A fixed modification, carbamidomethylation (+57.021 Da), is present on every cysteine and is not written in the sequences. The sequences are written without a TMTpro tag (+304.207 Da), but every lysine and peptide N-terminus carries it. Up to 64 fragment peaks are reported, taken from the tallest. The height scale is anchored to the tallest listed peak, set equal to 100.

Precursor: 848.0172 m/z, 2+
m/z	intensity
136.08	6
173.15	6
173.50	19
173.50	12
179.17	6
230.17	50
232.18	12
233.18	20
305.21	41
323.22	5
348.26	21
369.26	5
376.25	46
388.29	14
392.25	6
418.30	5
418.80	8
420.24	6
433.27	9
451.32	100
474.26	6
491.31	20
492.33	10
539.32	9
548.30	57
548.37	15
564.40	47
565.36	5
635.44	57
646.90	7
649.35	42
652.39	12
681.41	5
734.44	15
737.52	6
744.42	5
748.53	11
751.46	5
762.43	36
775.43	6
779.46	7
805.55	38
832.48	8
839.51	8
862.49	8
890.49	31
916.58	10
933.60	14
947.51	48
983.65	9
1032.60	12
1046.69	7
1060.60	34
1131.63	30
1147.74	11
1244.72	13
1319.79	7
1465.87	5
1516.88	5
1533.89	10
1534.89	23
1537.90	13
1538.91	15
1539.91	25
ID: AGDTLQGIALK - secure, 99%
Mass error: -1.5 ppm | Bond coverage: 10 of 10 | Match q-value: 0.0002 | Protein match: LysM and putative peptidoglycan-binding domain-containing protein 2 (Lysmd2, A0A8J8XSR6) | Position in protein: 210-220 | Observed mass: 1694.020 Da | Residues whose order the peaks leave open: none
Assignments:
136.08	6	n/a
173.15	6	n/a
173.50	19	n/a
173.50	12	n/a
179.17	6	n/a
230.17	50	n/a
232.18	12	n/a
233.18	20	n/a
305.21	41	cleaved tag
323.22	5	n/a
348.26	21	a1
369.26	5	n/a
376.25	46	b1
388.29	14	n/a
392.25	6	n/a
418.30	5	n/a
418.80	8	n/a
420.24	6	n/a
433.27	9	b2
451.32	100	y1
474.26	6	n/a
491.31	20	n/a
492.33	10	n/a
539.32	9	n/a
548.30	57	b3
548.37	15	n/a
564.40	47	y2
565.36	5	y8-H2O 2+
635.44	57	y3
646.90	7	n/a
649.35	42	b4
652.39	12	n/a
681.41	5	n/a
734.44	15	a5
737.52	6	n/a
744.42	5	b5-H2O
748.53	11	y4
751.46	5	n/a
762.43	36	b5
775.43	6	n/a
779.46	7	n/a
805.55	38	y5
832.48	8	n/a
839.51	8	parent-NH3 2+
862.49	8	a6
890.49	31	b6
916.58	10	y6-NH3
933.60	14	y6
947.51	48	b7
983.65	9	n/a
1032.60	12	a8
1046.69	7	y7
1060.60	34	b8
1131.63	30	b9
1147.74	11	y8
1244.72	13	b10
1319.79	7	y10
1465.87	5	n/a
1516.88	5	n/a
1533.89	10	n/a
1534.89	23	n/a
1537.90	13	n/a
1538.91	15	n/a
1539.91	25	n/a

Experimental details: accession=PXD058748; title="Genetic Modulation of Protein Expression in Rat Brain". Biological source: Rattus norvegicus. The sample: material: whole brain. The proteins underwent trypsin digestion. Instrument used: Orbitrap Fusion. Fragmentation used: HCD.